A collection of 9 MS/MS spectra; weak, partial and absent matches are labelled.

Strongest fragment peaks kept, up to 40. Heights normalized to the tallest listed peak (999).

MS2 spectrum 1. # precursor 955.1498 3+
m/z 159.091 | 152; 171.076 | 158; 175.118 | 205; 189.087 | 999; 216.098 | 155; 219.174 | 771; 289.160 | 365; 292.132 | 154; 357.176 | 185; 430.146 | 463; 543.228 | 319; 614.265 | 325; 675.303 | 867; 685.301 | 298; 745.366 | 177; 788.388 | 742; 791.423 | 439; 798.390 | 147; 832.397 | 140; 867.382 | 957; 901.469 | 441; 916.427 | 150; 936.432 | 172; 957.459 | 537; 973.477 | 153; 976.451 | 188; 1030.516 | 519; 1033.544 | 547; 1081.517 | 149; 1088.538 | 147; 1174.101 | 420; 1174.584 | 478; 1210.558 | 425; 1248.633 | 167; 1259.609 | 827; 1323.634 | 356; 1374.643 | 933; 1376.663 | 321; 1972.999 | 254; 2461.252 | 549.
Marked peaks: none made
Hits: no reliable match

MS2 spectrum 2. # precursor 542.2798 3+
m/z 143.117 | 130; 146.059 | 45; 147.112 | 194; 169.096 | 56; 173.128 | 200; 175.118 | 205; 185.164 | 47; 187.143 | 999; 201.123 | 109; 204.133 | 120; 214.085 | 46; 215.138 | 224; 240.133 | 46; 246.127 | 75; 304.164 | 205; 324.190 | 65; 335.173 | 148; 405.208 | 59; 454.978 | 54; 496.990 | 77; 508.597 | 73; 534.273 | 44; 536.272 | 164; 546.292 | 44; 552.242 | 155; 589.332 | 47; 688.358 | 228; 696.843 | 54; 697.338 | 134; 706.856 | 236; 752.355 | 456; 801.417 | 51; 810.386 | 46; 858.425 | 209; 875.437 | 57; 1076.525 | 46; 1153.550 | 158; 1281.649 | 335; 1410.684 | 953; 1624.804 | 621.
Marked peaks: 147.112 is y1, 204.133 is y2, 335.173 is y3, 1153.550 is y10, 1281.649 is y11, 1410.684 is y12, 508.597 is y13^3+, 215.138 is b2, 696.843 is y12-H2O^2+, 697.338 is y12-NH3^2+, 187.143 is a2, 536.272 is p-H2O^3+, 405.208 is internal-EKF
Hits:
1) TIEKFEK[Methyl]EAAEMGK (unlikely)
2) TIEKFEKE[Methyl]AAEMGK (unlikely)
3) TIEKFE[Methyl]KEAAEMGK (unlikely)
4) TIEKFEKEAAE[Methyl]MGK (unlikely)

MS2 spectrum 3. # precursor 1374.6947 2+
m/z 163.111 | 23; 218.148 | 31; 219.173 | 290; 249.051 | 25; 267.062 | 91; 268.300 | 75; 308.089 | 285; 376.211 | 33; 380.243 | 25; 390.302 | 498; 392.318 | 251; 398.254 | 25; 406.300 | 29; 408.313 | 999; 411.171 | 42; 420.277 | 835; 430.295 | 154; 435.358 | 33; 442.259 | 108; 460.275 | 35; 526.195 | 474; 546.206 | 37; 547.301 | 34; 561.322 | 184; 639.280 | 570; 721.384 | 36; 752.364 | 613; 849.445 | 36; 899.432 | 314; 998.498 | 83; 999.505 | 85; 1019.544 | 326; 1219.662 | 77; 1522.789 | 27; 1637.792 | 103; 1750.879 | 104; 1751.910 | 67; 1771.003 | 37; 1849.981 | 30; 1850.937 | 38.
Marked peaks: 218.148 is y2, 460.275 is y4, 721.384 is y6, 849.445 is y7, 1019.544 is y9, 1219.662 is y11, 1522.789 is y14, 1637.792 is y15, 1750.879 is y16, 411.171 is b4, 526.195 is b5, 639.280 is b6, 752.364 is b7, 899.432 is b8, 998.498 is b9, 442.259 is y4-H2O, 999.505 is b9 13C
Hits:
1) C[Pyro-carbamidomethyl]GPIDLLFVLDSSESIGLQNFEIAK (likely)

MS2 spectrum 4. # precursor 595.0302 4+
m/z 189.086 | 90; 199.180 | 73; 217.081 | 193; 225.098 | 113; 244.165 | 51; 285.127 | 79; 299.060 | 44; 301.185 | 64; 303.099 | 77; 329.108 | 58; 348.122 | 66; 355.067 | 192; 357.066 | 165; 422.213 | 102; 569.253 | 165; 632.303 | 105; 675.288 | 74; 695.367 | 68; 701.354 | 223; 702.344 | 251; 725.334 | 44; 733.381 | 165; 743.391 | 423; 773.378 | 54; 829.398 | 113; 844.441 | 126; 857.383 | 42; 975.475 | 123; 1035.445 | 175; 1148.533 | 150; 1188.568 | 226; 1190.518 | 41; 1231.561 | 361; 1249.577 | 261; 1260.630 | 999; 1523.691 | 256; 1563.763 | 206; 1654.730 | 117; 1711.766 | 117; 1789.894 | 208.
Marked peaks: 244.165 is y2, 301.185 is y3, 702.344 is y8, 773.378 is y9, 225.098 is b2, 1035.445 is b10, 1148.533 is b11, 1249.577 is b12, 1231.561 is b12-H2O
Hits:
1) SHTSEGAHLDITPNSGAAGN[Deamidated]SAGPK (likely)
2) SHTSEGAHLDITPN[Deamidated]SGAAGNSAGPK (unlikely)

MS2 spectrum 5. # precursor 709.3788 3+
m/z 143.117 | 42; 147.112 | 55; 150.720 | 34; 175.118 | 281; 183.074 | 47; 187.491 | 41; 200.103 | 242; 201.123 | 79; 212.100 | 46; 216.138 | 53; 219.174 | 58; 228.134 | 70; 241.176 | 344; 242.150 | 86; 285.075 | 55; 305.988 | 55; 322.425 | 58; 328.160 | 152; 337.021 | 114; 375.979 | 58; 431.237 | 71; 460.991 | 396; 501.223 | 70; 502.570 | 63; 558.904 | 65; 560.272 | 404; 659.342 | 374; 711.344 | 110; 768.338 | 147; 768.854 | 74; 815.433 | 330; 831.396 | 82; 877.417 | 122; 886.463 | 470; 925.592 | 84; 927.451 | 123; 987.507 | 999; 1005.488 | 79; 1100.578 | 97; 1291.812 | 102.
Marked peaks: 175.118 is y1, 431.237 is y4, 560.272 is y5, 659.342 is y6, 815.433 is y7, 886.463 is y8, 987.507 is y9, 200.103 is b2, 328.160 is b3, 927.451 is b9, 183.074 is b2-NH3, 228.134 is internal-QV
Hits:
1) AQQVSQGLDVLTAK[Formyl]VENAAR (probable)
Calculated mass: 2125.1127 Da

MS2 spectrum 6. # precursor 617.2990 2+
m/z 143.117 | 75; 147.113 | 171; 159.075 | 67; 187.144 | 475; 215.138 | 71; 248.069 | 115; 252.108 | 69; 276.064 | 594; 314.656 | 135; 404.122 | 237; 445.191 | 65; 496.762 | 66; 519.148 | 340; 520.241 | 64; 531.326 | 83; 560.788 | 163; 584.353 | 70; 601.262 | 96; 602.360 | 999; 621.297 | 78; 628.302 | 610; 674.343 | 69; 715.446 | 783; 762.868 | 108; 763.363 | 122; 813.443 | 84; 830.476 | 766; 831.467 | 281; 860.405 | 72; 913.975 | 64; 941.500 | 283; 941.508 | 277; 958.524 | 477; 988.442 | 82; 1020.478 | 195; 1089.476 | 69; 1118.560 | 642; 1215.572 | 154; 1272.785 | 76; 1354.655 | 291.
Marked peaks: 147.113 is y1, 531.326 is y5, 602.360 is y6, 715.446 is y7, 830.476 is y8, 958.524 is y9, 1118.560 is y10, 276.064 is b2, 404.122 is b3, 519.148 is b4, 813.443 is y8-NH3, 941.508 is y9-NH3, 248.069 is a2
Hits:
1) DC[Carbamidomethyl]QDIANK[Methyl]GAK (likely)

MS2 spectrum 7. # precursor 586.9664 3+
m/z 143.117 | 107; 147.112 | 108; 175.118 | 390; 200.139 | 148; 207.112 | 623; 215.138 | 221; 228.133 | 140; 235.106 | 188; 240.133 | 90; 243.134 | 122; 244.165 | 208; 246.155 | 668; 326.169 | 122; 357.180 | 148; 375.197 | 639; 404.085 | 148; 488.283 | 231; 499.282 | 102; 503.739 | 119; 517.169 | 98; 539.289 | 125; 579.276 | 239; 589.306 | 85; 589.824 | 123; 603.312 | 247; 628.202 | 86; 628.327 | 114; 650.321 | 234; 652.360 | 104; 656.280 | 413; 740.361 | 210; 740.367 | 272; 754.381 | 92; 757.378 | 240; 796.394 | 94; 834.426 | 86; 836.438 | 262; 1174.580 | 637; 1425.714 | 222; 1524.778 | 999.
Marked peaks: 147.112 is y1, 244.165 is y2, 539.289 is y5, 796.394 is y7, 1425.714 is y12, 1524.778 is y13, 836.438 is y14^2+, 235.106 is b2, 650.321 is y6-NH3, 754.381 is y13-NH3^2+, 207.112 is a2
Hits:
1) SFVEK[Methyl]VMQEQGTHPK (likely)
2) SFVE[Methyl]KVMQEQGTHPK (unlikely)

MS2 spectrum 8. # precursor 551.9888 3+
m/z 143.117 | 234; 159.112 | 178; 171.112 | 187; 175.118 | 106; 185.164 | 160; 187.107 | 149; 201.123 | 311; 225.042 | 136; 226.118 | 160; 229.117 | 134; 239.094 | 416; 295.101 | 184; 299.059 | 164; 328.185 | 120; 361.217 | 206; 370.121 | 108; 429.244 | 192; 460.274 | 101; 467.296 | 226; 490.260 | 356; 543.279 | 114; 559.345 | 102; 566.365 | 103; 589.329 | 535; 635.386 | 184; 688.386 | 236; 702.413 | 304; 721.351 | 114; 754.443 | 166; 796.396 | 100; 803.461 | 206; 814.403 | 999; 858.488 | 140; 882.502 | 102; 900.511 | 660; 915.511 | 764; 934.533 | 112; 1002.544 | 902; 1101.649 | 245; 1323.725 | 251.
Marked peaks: 175.118 is y1, 361.217 is y3, 490.260 is y4, 589.329 is y5, 702.413 is y6, 803.461 is y7, 900.511 is y8, 467.296 is b4, 566.365 is b5, 754.443 is b7, 882.502 is y8-H2O, 635.386 is b6-H2O, 934.533 is b9-H2O, 328.185 is internal-VEV
Hits:
1) K[Methyl]VPQVSTPTLVEVSR (probable)
Calculated mass: 1652.9461 Da

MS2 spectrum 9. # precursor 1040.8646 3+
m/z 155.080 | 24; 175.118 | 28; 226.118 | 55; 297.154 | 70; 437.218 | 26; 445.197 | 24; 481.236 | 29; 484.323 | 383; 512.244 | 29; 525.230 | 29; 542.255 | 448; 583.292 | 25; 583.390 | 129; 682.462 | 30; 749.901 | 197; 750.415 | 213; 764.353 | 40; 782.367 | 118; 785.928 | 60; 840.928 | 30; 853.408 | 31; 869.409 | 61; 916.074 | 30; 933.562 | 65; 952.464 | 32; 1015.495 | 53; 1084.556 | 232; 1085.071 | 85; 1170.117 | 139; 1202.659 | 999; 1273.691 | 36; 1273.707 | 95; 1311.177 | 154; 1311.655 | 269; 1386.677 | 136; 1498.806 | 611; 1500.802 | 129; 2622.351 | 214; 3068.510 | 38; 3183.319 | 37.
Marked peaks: 175.118 is y1, 484.323 is y4, 583.390 is y5, 682.462 is y6, 933.562 is y8, 1202.659 is y11, 1273.707 is y12, 1498.806 is y14, 749.901 is y14^2+, 1084.556 is y21^2+, 1311.177 is y26^2+, 782.367 is b9, 952.464 is b11, 840.928 is y16-NH3^2+, 297.154 is b4-H2O, 481.236 is b6-H2O, 764.353 is b9-H2O, 155.080 is internal-GP, 226.118 is internal-PQ, 512.244 is internal-PQSAQ, 525.230 is internal-PSPGEG
Hits:
1) VASGPSPGEGISPQSAQAPQAPGDNHVVPVLR as its M+1 isotope (unlikely)
2) VASGPSPGEGISPQ[Deamidated]SAQAPQAPGDNHVVPVLR (unlikely)
3) VASGPSPGEGISPQSAQ[Deamidated]APQAPGDNHVVPVLR (unlikely)

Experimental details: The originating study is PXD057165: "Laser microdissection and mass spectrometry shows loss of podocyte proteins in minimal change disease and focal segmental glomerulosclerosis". The sample was taken from Homo sapiens. The digesting enzyme was trypsin. Instrument used: Q Exactive.